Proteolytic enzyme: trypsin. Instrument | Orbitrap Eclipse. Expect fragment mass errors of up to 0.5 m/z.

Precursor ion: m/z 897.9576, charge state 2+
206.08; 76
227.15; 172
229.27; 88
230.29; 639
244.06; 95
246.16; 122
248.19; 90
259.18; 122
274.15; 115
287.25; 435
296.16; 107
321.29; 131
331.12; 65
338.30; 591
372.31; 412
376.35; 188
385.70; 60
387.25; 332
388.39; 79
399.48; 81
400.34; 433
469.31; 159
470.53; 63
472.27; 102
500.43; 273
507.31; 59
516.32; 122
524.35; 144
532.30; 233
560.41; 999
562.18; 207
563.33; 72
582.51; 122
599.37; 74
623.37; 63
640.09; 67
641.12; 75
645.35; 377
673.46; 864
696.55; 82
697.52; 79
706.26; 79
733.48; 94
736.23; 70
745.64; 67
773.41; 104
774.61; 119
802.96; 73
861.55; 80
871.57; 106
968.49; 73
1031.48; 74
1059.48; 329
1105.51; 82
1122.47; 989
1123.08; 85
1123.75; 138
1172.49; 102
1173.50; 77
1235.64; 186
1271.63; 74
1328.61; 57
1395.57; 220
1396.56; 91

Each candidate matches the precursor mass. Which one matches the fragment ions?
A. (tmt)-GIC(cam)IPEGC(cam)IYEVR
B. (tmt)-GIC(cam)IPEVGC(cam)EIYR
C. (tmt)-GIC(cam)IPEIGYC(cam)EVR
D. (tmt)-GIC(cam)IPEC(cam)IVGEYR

D fits best. Totals of matched b and y ions: 9 for A, 10 for B, 10 for C and 16 for D.

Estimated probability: 99%
Peak labels: a1+ 259.18 | b1+ 287.25 | y2-NH3+ 321.29 | y2+ 338.30 | a2+ 372.31 | b2+ 400.34 | y4-NH3+ 507.31 | y4+ 524.35 | a3+ 532.30 | b3+ 560.41 | y9++ 562.18 | y5+ 623.37 | b4+ 673.46 | a6+ 871.57 | a7+ 1031.48 | b7+ 1059.48 | y9-NH3+ 1105.51 | y9+ 1122.47 | b8+ 1172.49 | b8+ 13C 1173.50 | y10+ 1235.64 | b9+ 1271.63 | b10+ 1328.61 | y11+ 1395.57 | y11+ 13C 1396.56